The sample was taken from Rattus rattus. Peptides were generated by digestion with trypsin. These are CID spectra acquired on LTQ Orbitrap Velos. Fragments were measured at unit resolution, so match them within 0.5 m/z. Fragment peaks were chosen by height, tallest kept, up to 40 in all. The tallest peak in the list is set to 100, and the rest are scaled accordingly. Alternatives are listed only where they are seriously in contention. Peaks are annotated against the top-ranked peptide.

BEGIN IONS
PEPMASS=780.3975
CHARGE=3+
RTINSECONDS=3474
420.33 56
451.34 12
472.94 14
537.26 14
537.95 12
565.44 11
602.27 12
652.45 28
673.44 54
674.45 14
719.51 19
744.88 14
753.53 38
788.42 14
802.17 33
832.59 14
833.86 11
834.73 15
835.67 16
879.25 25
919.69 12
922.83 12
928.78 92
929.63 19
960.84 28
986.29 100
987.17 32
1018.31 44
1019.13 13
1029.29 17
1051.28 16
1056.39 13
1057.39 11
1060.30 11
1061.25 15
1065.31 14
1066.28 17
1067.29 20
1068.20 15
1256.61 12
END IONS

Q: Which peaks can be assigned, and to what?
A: 673.44: y5, 788.42: y6 +D, 472.94: y7²⁺ +R, 537.26: y8²⁺ +E, 960.84: y16²⁺, 420.33: b1 +[iTRAQ8plex]-D, 719.51: b4 +VTV, 832.59: b5 +L, 919.69: b6 +S, 833.86: b12²⁺, 1018.31: b15²⁺ +LQQ, 1256.61: y10-NH3, 802.17: y13-H2O²⁺, 674.45: y5 13C

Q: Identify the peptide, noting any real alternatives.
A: [iTRAQ8plex]-DVTVLSM[Oxidation]AEERDLQQER (99%)

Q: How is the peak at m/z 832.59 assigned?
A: The m/z 832.59 peak is b5, meaning the first 5 residues (DVTVL), charge 1+.

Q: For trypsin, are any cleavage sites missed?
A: 1 missed: after R11.

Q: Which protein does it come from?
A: Zinc finger protein 638 (Zfp638, A0ABK0LYF2, Rattus norvegicus), residues 1747 to 1763; it is shared, with other genes numbering 1.